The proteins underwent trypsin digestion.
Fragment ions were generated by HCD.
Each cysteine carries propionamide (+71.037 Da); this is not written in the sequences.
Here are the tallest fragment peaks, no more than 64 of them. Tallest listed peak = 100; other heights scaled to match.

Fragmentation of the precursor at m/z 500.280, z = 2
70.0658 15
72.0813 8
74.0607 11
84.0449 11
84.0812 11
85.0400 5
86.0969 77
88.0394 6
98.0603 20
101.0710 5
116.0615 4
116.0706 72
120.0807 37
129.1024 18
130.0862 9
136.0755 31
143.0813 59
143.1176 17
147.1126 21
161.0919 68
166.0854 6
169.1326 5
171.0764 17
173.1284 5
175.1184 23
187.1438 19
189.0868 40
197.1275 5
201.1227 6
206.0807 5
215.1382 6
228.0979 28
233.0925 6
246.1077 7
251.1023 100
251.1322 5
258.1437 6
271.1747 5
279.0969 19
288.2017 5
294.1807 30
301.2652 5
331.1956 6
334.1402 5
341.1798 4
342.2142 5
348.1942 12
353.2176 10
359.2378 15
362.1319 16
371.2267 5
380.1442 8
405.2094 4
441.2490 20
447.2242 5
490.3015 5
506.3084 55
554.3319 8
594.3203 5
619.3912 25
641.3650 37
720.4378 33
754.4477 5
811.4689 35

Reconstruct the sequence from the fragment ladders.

The precursor at m/z 500.280 with charge 2+ has a neutral mass of 998.545 Da.

Beginning at water plus a proton (19.018), read the y ions from the C-terminus:
y1 147.1126: +128.0948 = K
y2 294.1807: +147.0681 = F
y3 441.2490: +147.0683 = F
y4 554.3319: +113.0829 = L/I
y5 641.3650: +87.0331 = S
y6 754.4477: +113.0827 = L/I
y7 811.4689: +57.0212 = G
Difference between MH+ and the last y ion: 188.08 = possibly S + T

b series, N-terminal end first, starting from the mass of a proton (1.007):
b2 189.0868: +188.0795 = possibly G + M, or S + T
b3 246.1077: +57.0209 = G

These singly charged ions give only part of the sequence: {188.0795}GLSLFFK. Any L could be I.

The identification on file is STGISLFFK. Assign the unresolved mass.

- ST: calculated 188.080, observed 188.0795
Calculated mass 998.544 Da; observed 998.545 Da.

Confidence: 99%
Marked peaks: 74.0607 is immonium T; 84.0812 is immonium K-NH3; 86.0969 is immonium L/I; 120.0807 is immonium F; 129.1024 is y1-H2O; 130.0862 is y1-NH3; 147.1126 is y1; 161.0919 is a2; 171.0764 is b2-H2O; 189.0868 is b2; 228.0979 is b3-H2O; 246.1077 is b3; 258.1437 is internal-GIS; 294.1807 is y2; 341.1798 is b4-H2O; 348.1942 is internal-SLF; 371.2267 is internal-GISL; 441.2490 is y3; 554.3319 is y4; 641.3650 is y5; 754.4477 is y6; 811.4689 is y7
Further peaks fit a co-eluting peptide: DYTLFALR (2+), giving 175.1184 is y1; 279.0969 is b2; 288.2017 is y2; 359.2378 is y3; 380.1442 is b3; 506.3084 is y4; 619.3912 is y5; 720.4378 is y6